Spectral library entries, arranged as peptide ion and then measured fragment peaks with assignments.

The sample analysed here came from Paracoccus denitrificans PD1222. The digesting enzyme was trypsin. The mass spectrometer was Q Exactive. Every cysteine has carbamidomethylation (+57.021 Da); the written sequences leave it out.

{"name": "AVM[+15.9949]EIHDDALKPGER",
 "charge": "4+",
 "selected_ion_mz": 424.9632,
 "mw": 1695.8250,
 "peak_mz": [120.081, 129.066, 129.103, 130.068, 130.087, 143.118, 147.113, 157.134, 161.093, 166.087, 171.113, 173.129, 175.090, 175.119, 183.113, 185.129, 185.165, 189.087, 201.124, 201.160, 203.067, 203.085, 215.139, 229.622, 251.151, 253.095, 256.167, 277.086, 311.173, 361.184, 368.122, 402.247, 441.214, 443.243, 458.237, 460.291, 461.292, 500.760, 501.259, 509.582, 531.301, 532.302, 545.330, 551.283, 552.243, 560.349, 569.286, 586.333, 625.827, 644.372, 645.377, 659.418, 680.362, 690.345, 716.415, 721.386, 751.397, 757.285, 764.320, 828.319, 877.406, 927.390, 941.403, 1000.510],
 "height": [9, 4, 87, 5, 5, 87, 9, 10, 5, 7, 24, 7, 11, 25, 4, 6, 5, 5, 6, 4, 4, 9, 4, 27, 6, 6, 5, 6, 5, 13, 4, 9, 6, 5, 100, 4, 7, 3, 4, 6, 5, 8, 5, 6, 5, 6, 16, 10, 5, 8, 14, 7, 7, 4, 12, 6, 9, 4, 5, 8, 5, 4, 4, 5],
 "label": ["", "", "", "", "", "a2", "", "AL-CO internal", "", "", "b2", "", "", "y1", "", "AL internal", "", "", "", "", "", "", "", "y4++", "IH internal", "HD internal", "", "M[+15.9949]E internal", "", "y3", "HDD internal", "", "y4-NH3", "y8++", "y4", "", "", "y9++", "", "y13+++", "", "", "", "", "", "", "y10++", "y5", "y11++", "", "", "", "", "y12++", "", "", "", "", "", "", "", "b8", "", "y9"]}
Certainty: firm

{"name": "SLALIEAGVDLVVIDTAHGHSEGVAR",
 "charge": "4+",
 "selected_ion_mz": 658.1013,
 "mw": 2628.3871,
 "peak_mz": [183.077, 183.150, 185.129, 185.166, 199.181, 201.124, 203.066, 213.161, 215.140, 220.093, 227.176, 229.119, 240.171, 243.134, 268.166, 272.126, 272.161, 298.213, 311.172, 314.171, 328.186, 339.168, 343.161, 385.206, 385.248, 402.246, 427.257, 454.193, 475.233, 498.330, 510.753, 555.317, 561.277, 567.285, 618.332, 618.790, 675.333, 689.371, 704.342, 724.867, 755.385, 774.402, 774.901, 775.391, 805.396, 812.403, 830.942, 888.454, 891.504, 899.509, 919.484, 949.459, 966.504, 1002.019, 1012.593, 1013.591, 1015.530, 1020.501, 1066.549, 1121.543, 1167.671, 1236.567, 1350.663, 1448.715],
 "height": [5, 10, 20, 11, 21, 79, 49, 5, 24, 21, 11, 13, 13, 26, 17, 15, 100, 5, 16, 9, 20, 8, 11, 8, 26, 13, 11, 13, 17, 5, 5, 5, 21, 5, 16, 21, 46, 17, 5, 80, 5, 29, 33, 8, 12, 34, 15, 33, 12, 9, 9, 24, 17, 23, 20, 24, 45, 11, 10, 9, 11, 16, 10, 11],
 "label": ["", "", "LA internal", "LV-CO internal", "LI-CO internal", "b2", "", "LV internal", "IE-CO internal", "", "LI internal", "DL internal", "", "IE internal", "", "GVD internal", "b3", "LAL internal", "", "IEA internal", "VDL internal", "", "AGVD internal", "GVDL internal", "b4", "y4", "ALIE internal", "", "y9++", "b5", "y10++", "", "y11++", "", "", "y12++", "y13++", "", "", "y14++", "y7", "y15++", "y15++ M+1", "", "", "y8", "y16++", "y17++", "", "", "", "y9", "y19++", "y20++", "", "", "", "y10", "y21++", "y11", "", "y12", "", "y14"]}
Certainty: firm